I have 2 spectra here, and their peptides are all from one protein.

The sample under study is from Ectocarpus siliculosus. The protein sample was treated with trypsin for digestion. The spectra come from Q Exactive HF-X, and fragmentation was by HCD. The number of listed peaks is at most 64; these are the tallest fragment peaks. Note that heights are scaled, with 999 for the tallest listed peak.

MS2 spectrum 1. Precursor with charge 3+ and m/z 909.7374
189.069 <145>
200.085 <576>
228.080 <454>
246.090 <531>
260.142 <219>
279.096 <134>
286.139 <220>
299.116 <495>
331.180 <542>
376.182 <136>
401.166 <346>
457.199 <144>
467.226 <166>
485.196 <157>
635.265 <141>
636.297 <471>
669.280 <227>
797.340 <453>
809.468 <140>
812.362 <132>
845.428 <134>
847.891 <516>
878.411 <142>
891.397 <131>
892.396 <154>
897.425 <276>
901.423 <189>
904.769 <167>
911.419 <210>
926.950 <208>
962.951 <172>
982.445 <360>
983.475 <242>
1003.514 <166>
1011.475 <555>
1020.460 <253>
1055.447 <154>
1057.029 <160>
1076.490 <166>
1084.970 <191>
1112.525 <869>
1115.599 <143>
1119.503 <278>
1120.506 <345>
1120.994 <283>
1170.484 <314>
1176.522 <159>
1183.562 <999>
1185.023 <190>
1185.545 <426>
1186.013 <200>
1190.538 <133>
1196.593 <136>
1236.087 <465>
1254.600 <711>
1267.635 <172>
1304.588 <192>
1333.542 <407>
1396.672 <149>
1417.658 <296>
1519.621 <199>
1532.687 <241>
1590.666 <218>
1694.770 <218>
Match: MGGIEAEDMVGGYINAHGTSTPYNDK - firm
Labelled peaks:
* 189.069 = b2
* 228.080 = b3-H2O
* 246.090 = b3
* 286.139 = int. STP
* 376.182 = y3
* 636.297 = y5
* 847.891 = y16^2
* 897.425 = y17^2
* 962.951 = y18^2
* 982.445 = y9
* 1020.460 = y19^2
* 1084.970 = y20^2
* 1119.503 = y10
* 1120.506 = y21^2
* 1176.522 = b23^2
* 1185.023 = y22^2
* 1190.538 = y11
* 1304.588 = y12
* 1417.658 = y13
* 1590.666 = b16-H2O
* 1694.770 = y16

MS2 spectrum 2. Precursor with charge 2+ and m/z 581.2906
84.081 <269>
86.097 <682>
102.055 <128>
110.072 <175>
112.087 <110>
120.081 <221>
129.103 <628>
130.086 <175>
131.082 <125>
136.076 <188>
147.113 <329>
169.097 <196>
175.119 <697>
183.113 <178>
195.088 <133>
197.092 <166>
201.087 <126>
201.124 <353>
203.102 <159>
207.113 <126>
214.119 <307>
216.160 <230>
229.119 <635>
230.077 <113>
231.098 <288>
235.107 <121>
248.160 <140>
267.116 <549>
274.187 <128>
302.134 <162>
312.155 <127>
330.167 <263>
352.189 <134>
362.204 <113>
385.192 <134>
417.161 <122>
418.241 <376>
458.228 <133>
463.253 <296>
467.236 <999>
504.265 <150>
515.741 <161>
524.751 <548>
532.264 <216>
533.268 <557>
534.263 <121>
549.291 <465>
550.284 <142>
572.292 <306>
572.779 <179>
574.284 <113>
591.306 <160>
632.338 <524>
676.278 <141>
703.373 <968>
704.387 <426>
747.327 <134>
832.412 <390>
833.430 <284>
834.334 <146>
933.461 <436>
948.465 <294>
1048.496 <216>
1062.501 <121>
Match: LDTEAVDKDR - firm
Labelled peaks:
* 84.081 = Imm-K-NH3
* 86.097 = Imm-L/I
* 102.055 = Imm-E
* 112.087 = Imm-R-NH3
* 175.119 = y1
* 201.087 = int. EA
* 201.124 = a2
* 203.102 = int. TE-CO
* 229.119 = b2
* 231.098 = int. TE
* 302.134 = int. TEA
* 312.155 = b3-H2O
* 330.167 = b3
* 352.189 = y6^2
* 417.161 = int. DTEA
* 418.241 = y3
* 458.228 = y8-H2O^2
* 467.236 = y8^2
* 515.741 = y9-H2O^2
* 524.751 = y9^2
* 533.268 = y4
* 572.292 = p-H2O^2
* 572.779 = p-NH3^2
* 632.338 = y5
* 703.373 = y6
* 832.412 = y7
* 933.461 = y8
* 1048.496 = y9

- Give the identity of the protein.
  Nodulation protein E (KAS, D8LRQ2).

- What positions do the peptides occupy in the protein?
  LDTEAVDKDR (153-162), MGGIEAEDMVGGYINAHGTSTPYNDK (358-383).

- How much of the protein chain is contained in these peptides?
  Coverage 7% (36/489 residues).